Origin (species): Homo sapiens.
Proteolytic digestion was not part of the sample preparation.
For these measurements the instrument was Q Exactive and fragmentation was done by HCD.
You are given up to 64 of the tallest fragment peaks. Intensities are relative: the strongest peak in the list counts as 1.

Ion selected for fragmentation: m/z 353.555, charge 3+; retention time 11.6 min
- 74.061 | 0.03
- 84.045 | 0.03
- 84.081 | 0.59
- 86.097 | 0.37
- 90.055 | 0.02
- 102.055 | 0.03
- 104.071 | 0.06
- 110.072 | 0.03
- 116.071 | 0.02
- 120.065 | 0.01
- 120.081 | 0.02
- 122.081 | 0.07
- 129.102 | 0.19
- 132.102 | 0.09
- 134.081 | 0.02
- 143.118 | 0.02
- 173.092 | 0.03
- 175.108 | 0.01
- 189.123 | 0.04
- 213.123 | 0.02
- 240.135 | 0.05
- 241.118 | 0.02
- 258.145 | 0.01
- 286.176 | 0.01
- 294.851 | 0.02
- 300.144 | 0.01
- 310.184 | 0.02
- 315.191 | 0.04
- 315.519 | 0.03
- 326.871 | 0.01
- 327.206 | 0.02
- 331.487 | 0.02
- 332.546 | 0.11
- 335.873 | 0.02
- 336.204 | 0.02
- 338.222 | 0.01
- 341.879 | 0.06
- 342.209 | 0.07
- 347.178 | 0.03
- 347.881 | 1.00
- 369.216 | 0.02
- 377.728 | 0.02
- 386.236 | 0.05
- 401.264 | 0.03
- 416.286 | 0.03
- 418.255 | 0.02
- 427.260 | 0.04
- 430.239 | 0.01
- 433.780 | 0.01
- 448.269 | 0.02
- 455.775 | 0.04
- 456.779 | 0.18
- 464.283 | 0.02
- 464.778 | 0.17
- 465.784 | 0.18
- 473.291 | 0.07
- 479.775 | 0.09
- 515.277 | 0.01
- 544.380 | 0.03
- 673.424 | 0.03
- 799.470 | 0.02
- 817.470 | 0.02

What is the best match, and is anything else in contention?
1. KEKEKKVGL	90%

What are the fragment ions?
84.045 → imm(E-H2O)
84.081 → imm(K-NH3)
86.097 → imm(L/I)
102.055 → imm(E)
132.102 → y1
189.123 → y2
240.135 → b2-H2O
241.118 → b2-NH3
258.145 → b2
347.881 → p-NH3+++
369.216 → b3-NH3
377.728 → b6-NH3++
386.236 → b3
401.264 → y7++
416.286 → y4
427.260 → b7-NH3++
455.775 → b8-NH3++
456.779 → y8-H2O++
464.283 → b8++
465.784 → y8++
515.277 → b4
544.380 → y5
673.424 → y6

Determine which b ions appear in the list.
b2, b3, b4 and b8.

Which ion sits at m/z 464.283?
It is b8++ at m/z 464.283: the first 8 residues (KEKEKKVG), charge 2+.